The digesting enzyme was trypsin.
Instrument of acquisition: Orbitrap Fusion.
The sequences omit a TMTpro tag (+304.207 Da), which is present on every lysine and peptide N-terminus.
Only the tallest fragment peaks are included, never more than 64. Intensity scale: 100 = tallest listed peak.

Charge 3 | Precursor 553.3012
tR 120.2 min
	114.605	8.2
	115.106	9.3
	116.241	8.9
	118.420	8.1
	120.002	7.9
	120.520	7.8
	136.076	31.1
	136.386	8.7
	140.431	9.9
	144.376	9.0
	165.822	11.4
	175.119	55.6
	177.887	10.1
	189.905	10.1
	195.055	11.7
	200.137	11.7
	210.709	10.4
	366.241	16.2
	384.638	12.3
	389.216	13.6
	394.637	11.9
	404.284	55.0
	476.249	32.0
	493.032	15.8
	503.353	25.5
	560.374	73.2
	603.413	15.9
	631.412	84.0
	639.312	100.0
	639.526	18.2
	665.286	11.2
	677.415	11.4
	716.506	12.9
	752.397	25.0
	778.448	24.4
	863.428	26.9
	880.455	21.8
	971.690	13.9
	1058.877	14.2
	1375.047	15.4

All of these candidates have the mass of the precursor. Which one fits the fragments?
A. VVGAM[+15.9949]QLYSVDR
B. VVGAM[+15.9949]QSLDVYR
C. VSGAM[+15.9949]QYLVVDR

A: VVGAM[+15.9949]QLYSVDR. How many b and y ions does each candidate match? 11 for A, 8 for B and 3 for C.

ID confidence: firm
Marked peaks: 136.076 = immonium Y, 175.119 = y1, 389.216 = y3, 404.284 = b1, 476.249 = y4, 503.353 = b2, 560.374 = b3, 603.413 = a4, 631.412 = b4, 639.312 = y5, 752.397 = y6, 778.448 = b5, 863.428 = y7-NH3, 880.455 = y7